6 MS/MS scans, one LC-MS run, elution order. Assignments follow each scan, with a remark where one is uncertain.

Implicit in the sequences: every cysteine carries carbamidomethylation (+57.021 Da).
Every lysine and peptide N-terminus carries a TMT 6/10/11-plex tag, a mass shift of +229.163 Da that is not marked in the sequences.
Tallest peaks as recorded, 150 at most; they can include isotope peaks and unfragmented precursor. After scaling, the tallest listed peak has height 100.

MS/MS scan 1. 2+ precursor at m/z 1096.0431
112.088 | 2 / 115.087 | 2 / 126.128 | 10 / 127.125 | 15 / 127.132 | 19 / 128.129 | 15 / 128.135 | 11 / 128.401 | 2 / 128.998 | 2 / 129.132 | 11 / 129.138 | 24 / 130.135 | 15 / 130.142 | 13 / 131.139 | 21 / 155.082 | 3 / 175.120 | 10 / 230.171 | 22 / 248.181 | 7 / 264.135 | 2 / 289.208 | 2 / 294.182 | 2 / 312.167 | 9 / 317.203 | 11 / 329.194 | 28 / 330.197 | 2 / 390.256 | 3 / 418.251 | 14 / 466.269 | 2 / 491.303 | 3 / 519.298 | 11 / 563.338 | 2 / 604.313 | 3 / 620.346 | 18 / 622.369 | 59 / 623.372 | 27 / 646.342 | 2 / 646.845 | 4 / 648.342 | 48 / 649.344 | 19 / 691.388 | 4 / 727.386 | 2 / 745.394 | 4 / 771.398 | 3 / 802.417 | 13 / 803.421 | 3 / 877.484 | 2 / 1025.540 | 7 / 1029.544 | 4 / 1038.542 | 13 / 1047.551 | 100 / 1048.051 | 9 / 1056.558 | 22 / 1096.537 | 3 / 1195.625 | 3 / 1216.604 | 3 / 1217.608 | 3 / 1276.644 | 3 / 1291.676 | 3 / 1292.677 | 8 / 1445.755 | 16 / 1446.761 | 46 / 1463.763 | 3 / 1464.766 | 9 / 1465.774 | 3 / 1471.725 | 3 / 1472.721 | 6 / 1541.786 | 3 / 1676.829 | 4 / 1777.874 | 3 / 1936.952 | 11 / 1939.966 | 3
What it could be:
- STTEPGPPGYSVS(ph)PPVPGR: 0.95
- STTEPGPPGYS(ph)VSPPVPGR: 0.05
These differ only in where the modification sits.
Precursor mass error: +7.1 ppm; Cleavages seen: 10 of 18; Species: Mus musculus
What each peak is (first sequence): y(1) at 175.12; y(3) at 329.19; y(6) at 622.37; b(1) at 317.20; b(2) at 418.25; b(3) at 519.30; b(4) at 648.34; b(5) at 745.39; b(6) at 802.42; b(10) at 1216.60; y(3)-NH3 at 312.17; y(7)-H3PO4 at 691.39; y(9)-H3PO4 at 877.48; y(13)-H3PO4 at 1291.68; y(13)-H3PO4++ at 646.34; y(15)-H3PO4 at 1445.76; b(5)-H2O at 727.39; b(13)-H3PO4 at 1471.73; a(1) at 289.21; a(2) at 390.26; a(3) at 491.30; a(4) at 620.35; int. PG at 155.08; int. PPV at 294.18; imm(R-NH3) at 112.09; cleaved tag at 230.17; tag reporter at 126.13; tag reporter at 127.13; tag reporter at 127.13; tag reporter at 128.13; tag reporter at 128.14; tag reporter at 129.13; tag reporter at 129.14; tag reporter at 130.14; tag reporter at 130.14; tag reporter at 131.14; y(3) isotope at 330.20; y(6) isotope at 623.37; b(4) isotope at 649.34; b(6) isotope at 803.42; b(10) isotope at 1217.61

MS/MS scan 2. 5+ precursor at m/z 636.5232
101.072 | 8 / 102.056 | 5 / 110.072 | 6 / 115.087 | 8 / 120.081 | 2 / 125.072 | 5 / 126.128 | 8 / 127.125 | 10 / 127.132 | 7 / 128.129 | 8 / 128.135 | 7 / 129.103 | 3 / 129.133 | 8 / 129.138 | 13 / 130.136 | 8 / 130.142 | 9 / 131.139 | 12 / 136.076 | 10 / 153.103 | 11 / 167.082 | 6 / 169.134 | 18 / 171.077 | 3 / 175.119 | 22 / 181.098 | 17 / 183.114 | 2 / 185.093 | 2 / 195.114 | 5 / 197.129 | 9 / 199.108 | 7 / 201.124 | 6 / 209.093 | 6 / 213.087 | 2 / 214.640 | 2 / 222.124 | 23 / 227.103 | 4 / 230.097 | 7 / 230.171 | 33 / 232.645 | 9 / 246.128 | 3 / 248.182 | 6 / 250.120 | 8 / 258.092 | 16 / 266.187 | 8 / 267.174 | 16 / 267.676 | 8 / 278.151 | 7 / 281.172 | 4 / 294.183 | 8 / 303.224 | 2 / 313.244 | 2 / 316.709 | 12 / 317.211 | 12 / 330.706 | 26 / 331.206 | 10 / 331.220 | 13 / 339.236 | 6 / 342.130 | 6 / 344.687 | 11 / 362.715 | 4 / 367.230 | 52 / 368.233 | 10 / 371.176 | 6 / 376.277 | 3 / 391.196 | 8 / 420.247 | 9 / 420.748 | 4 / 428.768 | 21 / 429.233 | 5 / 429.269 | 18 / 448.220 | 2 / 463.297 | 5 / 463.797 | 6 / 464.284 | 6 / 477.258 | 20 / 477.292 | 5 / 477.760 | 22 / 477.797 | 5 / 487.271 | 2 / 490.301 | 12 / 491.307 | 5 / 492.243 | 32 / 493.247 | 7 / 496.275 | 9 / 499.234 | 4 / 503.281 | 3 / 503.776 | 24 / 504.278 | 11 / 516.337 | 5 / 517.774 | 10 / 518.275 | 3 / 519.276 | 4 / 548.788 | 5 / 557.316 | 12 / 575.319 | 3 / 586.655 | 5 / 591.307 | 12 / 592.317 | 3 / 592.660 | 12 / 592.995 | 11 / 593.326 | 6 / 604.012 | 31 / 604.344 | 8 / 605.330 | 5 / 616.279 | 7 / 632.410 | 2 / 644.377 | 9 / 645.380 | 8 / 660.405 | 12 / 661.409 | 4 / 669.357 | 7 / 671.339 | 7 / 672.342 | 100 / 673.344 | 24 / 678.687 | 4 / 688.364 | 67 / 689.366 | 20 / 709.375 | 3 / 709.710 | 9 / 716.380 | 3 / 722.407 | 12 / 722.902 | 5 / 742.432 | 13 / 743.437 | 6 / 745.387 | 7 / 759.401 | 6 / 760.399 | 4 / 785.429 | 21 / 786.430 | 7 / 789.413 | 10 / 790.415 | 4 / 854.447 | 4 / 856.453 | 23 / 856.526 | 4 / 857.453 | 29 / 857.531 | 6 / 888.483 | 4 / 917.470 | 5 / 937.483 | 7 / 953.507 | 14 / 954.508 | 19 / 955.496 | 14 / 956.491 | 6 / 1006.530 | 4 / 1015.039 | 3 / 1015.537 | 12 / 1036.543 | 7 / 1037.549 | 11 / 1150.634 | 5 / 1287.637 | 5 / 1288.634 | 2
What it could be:
- TPEDIST(ph)PPEGTKPCLQTPVTSER: 0.65
- TPEDIS(ph)TPPEGTKPCLQTPVTSER: 0.30
These differ only in where the modification sits.
Species: Mus musculus
What each peak is (first sequence): y(1) at 175.12; y(3) at 391.20; y(4) at 492.24; y(5) at 591.31; y(6) at 688.36; y(6)++ at 344.69; y(7) at 789.41; y(8) at 917.47; y(11) at 1287.64; y(16)++ at 1015.04; y(17)+++ at 709.38; b(1) at 331.22; b(3) at 557.32; b(4) at 672.34; b(5) at 785.43; y(6)-NH3 at 671.34; y(16)-NH3++ at 1006.53; b(6)-H2O at 854.45; b(7)-H3PO4 at 955.50; b(13)-H2O++ at 937.48; a(1) at 303.22; int. PED at 342.13; int. PCL at 371.18; int. PCLQ at 499.23; int. GTK at 516.34; int. EGTK at 645.38; int. PEGTK at 742.43; imm(Q) at 101.07; imm(E) at 102.06; cleaved tag at 230.17; tag reporter at 126.13; tag reporter at 127.13; tag reporter at 127.13; tag reporter at 128.13; tag reporter at 128.14; tag reporter at 129.13; tag reporter at 129.14; tag reporter at 130.14; tag reporter at 130.14; tag reporter at 131.14; y(4) isotope at 493.25; b(4) isotope at 673.34; y(6) isotope at 689.37; int. PEGTK isotope at 743.44; b(5) isotope at 786.43; y(7) isotope at 790.42; b(7)-H3PO4 isotope at 956.49; y(11) isotope at 1288.63

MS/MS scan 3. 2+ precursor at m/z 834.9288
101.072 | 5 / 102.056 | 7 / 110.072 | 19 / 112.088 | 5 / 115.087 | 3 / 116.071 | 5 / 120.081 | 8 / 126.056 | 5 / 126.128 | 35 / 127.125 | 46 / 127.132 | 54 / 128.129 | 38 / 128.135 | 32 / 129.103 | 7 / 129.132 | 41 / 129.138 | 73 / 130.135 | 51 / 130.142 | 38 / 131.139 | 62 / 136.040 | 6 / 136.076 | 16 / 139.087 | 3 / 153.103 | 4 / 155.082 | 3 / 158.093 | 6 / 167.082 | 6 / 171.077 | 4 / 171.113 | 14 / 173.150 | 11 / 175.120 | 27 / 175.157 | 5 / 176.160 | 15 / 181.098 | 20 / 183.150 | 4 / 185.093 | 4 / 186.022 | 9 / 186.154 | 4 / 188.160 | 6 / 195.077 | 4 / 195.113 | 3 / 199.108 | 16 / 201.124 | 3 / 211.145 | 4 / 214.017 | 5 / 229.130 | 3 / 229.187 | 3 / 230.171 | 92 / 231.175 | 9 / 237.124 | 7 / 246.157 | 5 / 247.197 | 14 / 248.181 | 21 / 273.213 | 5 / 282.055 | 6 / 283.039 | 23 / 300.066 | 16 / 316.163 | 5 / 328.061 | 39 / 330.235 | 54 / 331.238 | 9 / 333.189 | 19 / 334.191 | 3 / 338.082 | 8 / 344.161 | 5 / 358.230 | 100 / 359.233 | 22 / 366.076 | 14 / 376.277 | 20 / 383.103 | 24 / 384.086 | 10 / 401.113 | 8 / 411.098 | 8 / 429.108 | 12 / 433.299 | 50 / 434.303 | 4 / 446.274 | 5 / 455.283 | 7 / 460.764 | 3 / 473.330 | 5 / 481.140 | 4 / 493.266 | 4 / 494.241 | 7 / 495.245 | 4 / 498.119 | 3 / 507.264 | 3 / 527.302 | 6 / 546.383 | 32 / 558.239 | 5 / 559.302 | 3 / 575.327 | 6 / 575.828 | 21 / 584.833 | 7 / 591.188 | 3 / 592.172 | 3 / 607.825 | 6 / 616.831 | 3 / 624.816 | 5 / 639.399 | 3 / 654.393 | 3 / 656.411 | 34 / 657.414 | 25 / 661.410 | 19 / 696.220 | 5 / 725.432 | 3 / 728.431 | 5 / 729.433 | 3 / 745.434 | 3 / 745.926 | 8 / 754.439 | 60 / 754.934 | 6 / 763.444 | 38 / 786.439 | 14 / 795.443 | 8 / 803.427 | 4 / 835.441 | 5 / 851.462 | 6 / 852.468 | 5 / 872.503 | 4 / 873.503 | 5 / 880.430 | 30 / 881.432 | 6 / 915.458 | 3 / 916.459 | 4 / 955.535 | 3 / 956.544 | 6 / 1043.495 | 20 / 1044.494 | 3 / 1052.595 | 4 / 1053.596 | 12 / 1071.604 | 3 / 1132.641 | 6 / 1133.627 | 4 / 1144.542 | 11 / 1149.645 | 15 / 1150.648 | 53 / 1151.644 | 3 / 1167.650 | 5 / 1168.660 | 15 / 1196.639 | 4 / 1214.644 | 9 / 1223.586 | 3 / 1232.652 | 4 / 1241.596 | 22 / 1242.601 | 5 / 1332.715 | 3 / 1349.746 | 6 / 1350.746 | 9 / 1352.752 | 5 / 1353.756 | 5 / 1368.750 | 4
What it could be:
- QPPM(ox)FS(ph)PLISAR: 0.99
Precursor mass error: +7.3 ppm; Cleavages seen: 7 of 11; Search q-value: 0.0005; Species: Mus musculus
What each peak is: y(1) at 175.12; y(2) at 246.16; y(3) at 333.19; y(4) at 446.27; y(6) at 656.41; b(1) at 358.23; b(2) at 455.28; b(8) at 1223.59; y(1)-NH3 at 158.09; y(2)-NH3 at 229.13; y(3)-NH3 at 316.16; y(7)-H3PO4 at 725.43; y(8)-H3PO4 at 872.50; b(6)-H3PO4 at 915.46; a(1) at 330.24; imm(Q) at 101.07; imm(R-NH3) at 112.09; imm(F) at 120.08; cleaved tag at 230.17; tag reporter at 126.13; tag reporter at 127.13; tag reporter at 127.13; tag reporter at 128.13; tag reporter at 128.14; tag reporter at 129.13; tag reporter at 129.14; tag reporter at 130.14; tag reporter at 130.14; tag reporter at 131.14; cleaved tag isotope at 231.18; a(1) isotope at 331.24; y(3) isotope at 334.19; b(1) isotope at 359.23; y(6) isotope at 657.41

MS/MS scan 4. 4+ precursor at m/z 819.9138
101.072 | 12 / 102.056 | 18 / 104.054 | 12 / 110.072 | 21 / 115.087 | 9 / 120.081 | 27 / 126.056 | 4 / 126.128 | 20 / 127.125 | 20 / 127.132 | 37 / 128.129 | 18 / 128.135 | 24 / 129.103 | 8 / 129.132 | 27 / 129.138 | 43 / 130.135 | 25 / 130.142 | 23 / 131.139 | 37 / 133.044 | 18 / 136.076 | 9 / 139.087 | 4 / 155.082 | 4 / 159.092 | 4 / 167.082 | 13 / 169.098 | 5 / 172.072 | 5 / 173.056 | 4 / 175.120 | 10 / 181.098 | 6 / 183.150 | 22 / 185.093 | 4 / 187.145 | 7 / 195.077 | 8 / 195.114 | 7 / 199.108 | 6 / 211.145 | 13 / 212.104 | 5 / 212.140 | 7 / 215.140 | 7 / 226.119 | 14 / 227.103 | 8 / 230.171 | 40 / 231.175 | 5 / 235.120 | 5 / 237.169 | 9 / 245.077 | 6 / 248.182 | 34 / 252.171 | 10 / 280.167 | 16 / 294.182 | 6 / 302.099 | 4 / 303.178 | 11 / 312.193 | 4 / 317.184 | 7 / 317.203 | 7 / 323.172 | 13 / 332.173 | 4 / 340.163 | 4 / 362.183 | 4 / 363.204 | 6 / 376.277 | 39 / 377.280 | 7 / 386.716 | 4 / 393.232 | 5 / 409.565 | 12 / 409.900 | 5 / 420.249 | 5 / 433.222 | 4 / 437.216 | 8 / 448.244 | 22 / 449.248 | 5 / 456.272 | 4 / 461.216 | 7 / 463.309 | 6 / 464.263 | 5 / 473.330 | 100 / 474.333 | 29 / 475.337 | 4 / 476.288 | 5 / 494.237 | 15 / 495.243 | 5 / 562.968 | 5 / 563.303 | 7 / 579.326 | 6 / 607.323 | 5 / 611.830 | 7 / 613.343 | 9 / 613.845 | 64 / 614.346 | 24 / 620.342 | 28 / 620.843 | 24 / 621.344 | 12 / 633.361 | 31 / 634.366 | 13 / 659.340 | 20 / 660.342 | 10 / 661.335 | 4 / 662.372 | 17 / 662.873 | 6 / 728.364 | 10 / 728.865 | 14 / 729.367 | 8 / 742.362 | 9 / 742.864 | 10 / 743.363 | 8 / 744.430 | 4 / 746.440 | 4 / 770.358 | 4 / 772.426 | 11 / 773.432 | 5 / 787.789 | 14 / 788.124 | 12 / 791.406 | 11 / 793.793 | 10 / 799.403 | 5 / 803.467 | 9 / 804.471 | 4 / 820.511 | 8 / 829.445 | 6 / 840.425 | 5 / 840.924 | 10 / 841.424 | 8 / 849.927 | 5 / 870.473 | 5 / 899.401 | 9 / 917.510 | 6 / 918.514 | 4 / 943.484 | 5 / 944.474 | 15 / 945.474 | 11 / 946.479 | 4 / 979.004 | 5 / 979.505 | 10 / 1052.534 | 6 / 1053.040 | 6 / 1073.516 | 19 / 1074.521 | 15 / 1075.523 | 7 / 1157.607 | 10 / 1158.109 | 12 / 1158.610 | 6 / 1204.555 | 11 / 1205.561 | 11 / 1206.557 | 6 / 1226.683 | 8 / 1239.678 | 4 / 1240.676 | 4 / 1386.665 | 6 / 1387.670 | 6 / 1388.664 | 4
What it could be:
- SMPNLGDEMLS(ph)PITLEPPQNGLCPK: 0.95
Precursor mass error: +6.5 ppm; Cleavages seen: 15 of 24; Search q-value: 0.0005; Species: Mus musculus
What each peak is: y(1) at 376.28; y(2) at 473.33; y(2)++ at 237.17; y(3) at 633.36; y(3)++ at 317.18; y(4) at 746.44; y(5) at 803.47; y(6) at 917.51; y(9) at 1239.68; y(9)++ at 620.34; b(1) at 317.20; b(2) at 448.24; b(4) at 659.34; b(5) at 772.43; b(6) at 829.45; b(7) at 944.47; b(8) at 1073.52; b(9) at 1204.56; y(8)-NH3++ at 563.30; y(9)-NH3++ at 611.83; b(11)-H3PO4 at 1386.67; a(2) at 420.25; a(5) at 744.43; int. PIT-H2O at 294.18; int. GDE at 302.10; int. PIT at 312.19; int. PPQ at 323.17; int. PQN at 340.16; int. PPQN at 437.22; int. PPQNG at 494.24; int. PPQNGL at 607.32; imm(Q) at 101.07; imm(E) at 102.06; imm(M) at 104.05; imm(C(cam)) at 133.04; cleaved tag at 230.17; tag reporter at 126.13; tag reporter at 127.13; tag reporter at 127.13; tag reporter at 128.13; tag reporter at 128.14; tag reporter at 129.13; tag reporter at 129.14; tag reporter at 130.14; tag reporter at 130.14; tag reporter at 131.14; cleaved tag isotope at 231.18; y(1) isotope at 377.28; b(2) isotope at 449.25; y(2) isotope at 474.33; y(2) 2nd isotope at 475.34; int. PPQNG isotope at 495.24; y(9)++ isotope at 620.84; y(9)++ 2nd isotope at 621.34; y(3) isotope at 634.37; b(4) isotope at 660.34; b(5) isotope at 773.43; y(5) isotope at 804.47; y(6) isotope at 918.51; b(7) isotope at 945.47; b(7) 2nd isotope at 946.48; b(8) isotope at 1074.52; b(8) 2nd isotope at 1075.52; b(9) isotope at 1205.56; b(9) 2nd isotope at 1206.56; y(9) isotope at 1240.68; b(11)-H3PO4 isotope at 1387.67; b(11)-H3PO4 2nd isotope at 1388.66

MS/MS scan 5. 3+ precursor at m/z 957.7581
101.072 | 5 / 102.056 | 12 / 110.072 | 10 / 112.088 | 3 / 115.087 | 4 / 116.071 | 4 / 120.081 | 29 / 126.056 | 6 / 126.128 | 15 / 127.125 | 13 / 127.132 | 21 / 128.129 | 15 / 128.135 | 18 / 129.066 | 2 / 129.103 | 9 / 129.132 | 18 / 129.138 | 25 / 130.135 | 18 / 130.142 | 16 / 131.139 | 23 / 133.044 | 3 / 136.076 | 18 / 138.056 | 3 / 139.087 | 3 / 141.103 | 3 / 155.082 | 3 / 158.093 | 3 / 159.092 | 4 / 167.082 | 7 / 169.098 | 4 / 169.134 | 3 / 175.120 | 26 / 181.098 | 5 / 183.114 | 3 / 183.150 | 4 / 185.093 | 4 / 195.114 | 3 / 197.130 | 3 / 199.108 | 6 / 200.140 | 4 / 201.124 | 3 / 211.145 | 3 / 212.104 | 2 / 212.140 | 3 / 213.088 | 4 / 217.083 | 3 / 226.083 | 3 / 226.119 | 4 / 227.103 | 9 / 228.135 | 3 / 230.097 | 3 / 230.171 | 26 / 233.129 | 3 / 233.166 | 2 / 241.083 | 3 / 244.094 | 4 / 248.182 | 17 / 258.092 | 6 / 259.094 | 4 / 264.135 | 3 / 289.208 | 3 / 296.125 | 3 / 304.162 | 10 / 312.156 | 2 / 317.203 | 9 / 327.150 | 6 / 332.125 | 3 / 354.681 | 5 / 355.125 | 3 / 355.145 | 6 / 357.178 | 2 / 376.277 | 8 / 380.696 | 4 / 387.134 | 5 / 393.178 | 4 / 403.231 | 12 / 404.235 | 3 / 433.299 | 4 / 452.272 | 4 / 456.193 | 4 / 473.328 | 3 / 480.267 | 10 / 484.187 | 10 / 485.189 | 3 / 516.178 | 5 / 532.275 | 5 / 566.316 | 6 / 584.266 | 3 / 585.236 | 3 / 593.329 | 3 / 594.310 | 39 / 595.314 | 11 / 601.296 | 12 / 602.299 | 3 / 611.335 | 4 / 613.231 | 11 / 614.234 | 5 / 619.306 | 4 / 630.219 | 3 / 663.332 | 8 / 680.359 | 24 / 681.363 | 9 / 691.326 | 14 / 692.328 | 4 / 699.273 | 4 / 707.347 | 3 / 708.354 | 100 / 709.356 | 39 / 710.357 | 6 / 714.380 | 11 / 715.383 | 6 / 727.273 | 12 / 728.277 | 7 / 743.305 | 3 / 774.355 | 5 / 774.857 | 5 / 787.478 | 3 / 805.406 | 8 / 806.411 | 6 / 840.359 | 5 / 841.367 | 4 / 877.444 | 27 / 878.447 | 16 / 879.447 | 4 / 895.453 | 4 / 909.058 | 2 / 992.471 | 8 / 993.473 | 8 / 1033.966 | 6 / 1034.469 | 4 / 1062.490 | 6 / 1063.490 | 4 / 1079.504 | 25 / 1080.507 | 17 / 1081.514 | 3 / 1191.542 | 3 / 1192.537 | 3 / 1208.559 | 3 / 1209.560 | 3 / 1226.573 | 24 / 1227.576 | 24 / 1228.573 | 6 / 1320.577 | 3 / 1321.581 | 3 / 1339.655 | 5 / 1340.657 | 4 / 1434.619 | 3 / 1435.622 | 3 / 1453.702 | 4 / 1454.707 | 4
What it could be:
- SYNNPPCEENLFSDYIS(ph)EVER: 0.99
Precursor mass error: +7.5 ppm; Cleavages seen: 14 of 20; Species: Mus musculus
What each peak is: y(1) at 175.12; y(2) at 304.16; y(3) at 403.23; y(4) at 532.28; y(5) at 699.27; b(1) at 317.20; b(2) at 480.27; b(3) at 594.31; b(4) at 708.35; b(5) at 805.41; b(7) at 1062.49; b(8) at 1191.54; b(9) at 1320.58; b(10) at 1434.62; y(1)-NH3 at 158.09; y(5)-H3PO4 at 601.30; y(6)-H3PO4 at 714.38; y(7)-H3PO4 at 877.44; y(8)-H3PO4 at 992.47; y(9)-H3PO4 at 1079.50; y(10)-H3PO4 at 1226.57; y(11)-H3PO4 at 1339.66; y(12)-H3PO4 at 1453.70; b(4)-NH3 at 691.33; a(1) at 289.21; a(2) at 452.27; a(3) at 566.32; a(4) at 680.36; int. PP at 195.11; int. NL-CO at 200.14; int. NP at 212.10; int. EN-H2O at 226.08; int. NL at 228.14; int. PC-CO at 230.10; int. EE-H2O at 241.08; int. EN at 244.09; int. PC at 258.09; int. EE at 259.09; int. PPC at 355.15; int. ENL at 357.18; int. PCE at 387.13; int. PPCE at 484.19; int. PCEE at 516.18; int. PPCEE at 613.23; int. PCEEN at 630.22; int. PPCEEN at 727.27; int. PCEENL at 743.31; imm(E) at 102.06; imm(R-NH3) at 112.09; imm(F) at 120.08; imm(C(cam)) at 133.04; imm(Y) at 136.08; cleaved tag at 230.17; tag reporter at 126.13; tag reporter at 127.13; tag reporter at 127.13; tag reporter at 128.13; tag reporter at 128.14; tag reporter at 129.13; tag reporter at 129.14; tag reporter at 130.14; tag reporter at 130.14; tag reporter at 131.14; y(3) isotope at 404.24; int. PPCE isotope at 485.19; b(3) isotope at 595.31; y(5)-H3PO4 isotope at 602.30; int. PPCEE isotope at 614.23; a(4) isotope at 681.36; b(4)-NH3 isotope at 692.33; b(4) isotope at 709.36; b(4) 2nd isotope at 710.36; y(6)-H3PO4 isotope at 715.38; int. PPCEEN isotope at 728.28; b(5) isotope at 806.41; y(7)-H3PO4 isotope at 878.45; y(7)-H3PO4 2nd isotope at 879.45; y(8)-H3PO4 isotope at 993.47; b(7) isotope at 1063.49; y(9)-H3PO4 isotope at 1080.51; y(9)-H3PO4 2nd isotope at 1081.51; b(8) isotope at 1192.54; y(10)-H3PO4 isotope at 1227.58; y(10)-H3PO4 2nd isotope at 1228.57; b(9) isotope at 1321.58; y(11)-H3PO4 isotope at 1340.66; b(10) isotope at 1435.62; y(12)-H3PO4 isotope at 1454.71

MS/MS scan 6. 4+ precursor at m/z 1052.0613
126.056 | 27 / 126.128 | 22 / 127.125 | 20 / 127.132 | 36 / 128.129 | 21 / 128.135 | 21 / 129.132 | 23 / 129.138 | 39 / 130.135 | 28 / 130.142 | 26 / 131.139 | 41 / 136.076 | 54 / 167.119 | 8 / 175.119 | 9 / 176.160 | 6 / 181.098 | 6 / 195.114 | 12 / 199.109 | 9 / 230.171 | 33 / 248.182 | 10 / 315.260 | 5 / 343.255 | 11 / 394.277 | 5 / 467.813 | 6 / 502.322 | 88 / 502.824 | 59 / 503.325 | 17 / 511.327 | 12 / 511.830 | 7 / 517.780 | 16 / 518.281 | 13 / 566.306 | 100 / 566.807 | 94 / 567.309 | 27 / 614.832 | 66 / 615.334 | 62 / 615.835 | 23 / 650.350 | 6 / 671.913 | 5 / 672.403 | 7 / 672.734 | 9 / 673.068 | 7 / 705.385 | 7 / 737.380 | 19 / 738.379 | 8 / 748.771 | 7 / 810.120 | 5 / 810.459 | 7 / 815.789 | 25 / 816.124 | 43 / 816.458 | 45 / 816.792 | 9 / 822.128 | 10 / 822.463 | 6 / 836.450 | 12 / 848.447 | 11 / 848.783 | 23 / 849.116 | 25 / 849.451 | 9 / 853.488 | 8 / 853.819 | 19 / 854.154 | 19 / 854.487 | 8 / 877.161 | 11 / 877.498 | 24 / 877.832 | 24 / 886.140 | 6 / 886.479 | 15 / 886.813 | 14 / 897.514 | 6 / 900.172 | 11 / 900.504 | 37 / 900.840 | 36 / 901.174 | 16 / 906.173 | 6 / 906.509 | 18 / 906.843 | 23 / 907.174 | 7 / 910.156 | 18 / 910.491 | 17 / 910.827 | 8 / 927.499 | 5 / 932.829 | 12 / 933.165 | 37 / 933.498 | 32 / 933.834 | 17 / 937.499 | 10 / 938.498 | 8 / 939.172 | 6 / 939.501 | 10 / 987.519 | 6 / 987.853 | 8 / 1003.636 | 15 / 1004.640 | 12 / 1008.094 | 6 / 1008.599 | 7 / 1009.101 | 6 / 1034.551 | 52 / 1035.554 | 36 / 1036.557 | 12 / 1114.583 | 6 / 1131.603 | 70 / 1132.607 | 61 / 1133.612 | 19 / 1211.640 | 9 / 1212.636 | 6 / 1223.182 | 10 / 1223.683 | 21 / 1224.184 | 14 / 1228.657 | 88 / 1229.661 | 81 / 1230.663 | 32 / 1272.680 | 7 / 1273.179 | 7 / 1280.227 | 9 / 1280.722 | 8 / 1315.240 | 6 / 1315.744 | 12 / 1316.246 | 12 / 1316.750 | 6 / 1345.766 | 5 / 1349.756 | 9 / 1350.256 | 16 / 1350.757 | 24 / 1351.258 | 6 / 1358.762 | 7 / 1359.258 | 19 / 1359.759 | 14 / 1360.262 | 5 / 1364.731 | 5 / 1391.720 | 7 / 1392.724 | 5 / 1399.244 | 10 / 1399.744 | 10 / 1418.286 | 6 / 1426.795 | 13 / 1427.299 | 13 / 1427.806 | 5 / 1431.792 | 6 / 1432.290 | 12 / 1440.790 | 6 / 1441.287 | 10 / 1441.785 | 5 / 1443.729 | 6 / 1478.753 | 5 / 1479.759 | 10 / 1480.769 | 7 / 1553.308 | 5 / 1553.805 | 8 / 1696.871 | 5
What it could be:
- ISKFS(ph)PIEEAKDVESDLASYPPPTVSSSLTSR: 0.99
Precursor mass error: +8.6 ppm; Cleavages seen: 16 of 31; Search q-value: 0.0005; Species: Mus musculus
What each peak is: y(1) at 175.12; y(6) at 650.35; y(7) at 737.38; y(8) at 836.45; y(9) at 937.50; y(10) at 1034.55; y(10)++ at 517.78; y(11) at 1131.60; y(11)++ at 566.31; y(12) at 1228.66; y(12)++ at 614.83; y(13) at 1391.72; y(14) at 1478.75; b(1) at 343.26; b(3)++ at 394.28; b(4)++ at 467.81; b(8) at 1440.79; b(16)+++ at 848.45; b(17)+++ at 886.14; y(11)-NH3 at 1114.58; y(12)-NH3 at 1211.64; b(5)-H3PO4 at 1003.64; b(5)-H3PO4++ at 502.32; b(8)-H3PO4++ at 671.91; b(12)-H3PO4++ at 1008.09; b(16)-H3PO4++ at 1223.18; b(18)-H3PO4++ at 1315.24; b(19)-H3PO4++ at 1358.76; b(19)-NH3++ at 1399.24; a(1) at 315.26; int. PP-CO at 167.12; int. PT-H2O at 181.10; int. PP at 195.11; int. PT at 199.11; imm(Y) at 136.08; cleaved tag at 230.17; tag reporter at 126.13; tag reporter at 127.13; tag reporter at 127.13; tag reporter at 128.13; tag reporter at 128.14; tag reporter at 129.13; tag reporter at 129.14; tag reporter at 130.14; tag reporter at 130.14; tag reporter at 131.14; b(5)-H3PO4++ isotope at 502.82; b(5)-H3PO4++ 2nd isotope at 503.33; y(10)++ isotope at 518.28; y(11)++ isotope at 566.81; y(11)++ 2nd isotope at 567.31; y(12)++ isotope at 615.33; y(12)++ 2nd isotope at 615.84; y(7) isotope at 738.38; b(16)+++ isotope at 848.78; b(16)+++ 2nd isotope at 849.12; b(16)+++ 3rd isotope at 849.45; b(17)+++ isotope at 886.48; b(17)+++ 2nd isotope at 886.81; y(9) isotope at 938.50; y(9) 2nd isotope at 939.50; b(5)-H3PO4 isotope at 1004.64; b(12)-H3PO4++ isotope at 1008.60; b(12)-H3PO4++ 2nd isotope at 1009.10; y(10) isotope at 1035.55; y(10) 2nd isotope at 1036.56; y(11) isotope at 1132.61; y(11) 2nd isotope at 1133.61; y(12)-NH3 isotope at 1212.64; b(16)-H3PO4++ isotope at 1223.68; b(16)-H3PO4++ 2nd isotope at 1224.18; y(12) isotope at 1229.66; y(12) 2nd isotope at 1230.66; b(18)-H3PO4++ isotope at 1315.74; b(18)-H3PO4++ 2nd isotope at 1316.25; b(18)-H3PO4++ 3rd isotope at 1316.75; b(19)-H3PO4++ isotope at 1359.26; b(19)-H3PO4++ 2nd isotope at 1359.76; b(19)-H3PO4++ 3rd isotope at 1360.26; y(13) isotope at 1392.72; b(19)-NH3++ isotope at 1399.74; b(8) isotope at 1441.79

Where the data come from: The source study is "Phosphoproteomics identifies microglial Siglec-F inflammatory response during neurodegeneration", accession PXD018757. Organism of origin: Mus musculus. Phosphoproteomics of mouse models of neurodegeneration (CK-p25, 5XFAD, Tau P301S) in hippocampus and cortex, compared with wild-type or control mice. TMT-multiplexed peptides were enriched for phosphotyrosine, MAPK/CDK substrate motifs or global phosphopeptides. Sample details: method: TMT labelled, phosphopeptide enrichment, LC-MS/MS. Digestion enzyme: trypsin. The experiment used HCD for fragmentation.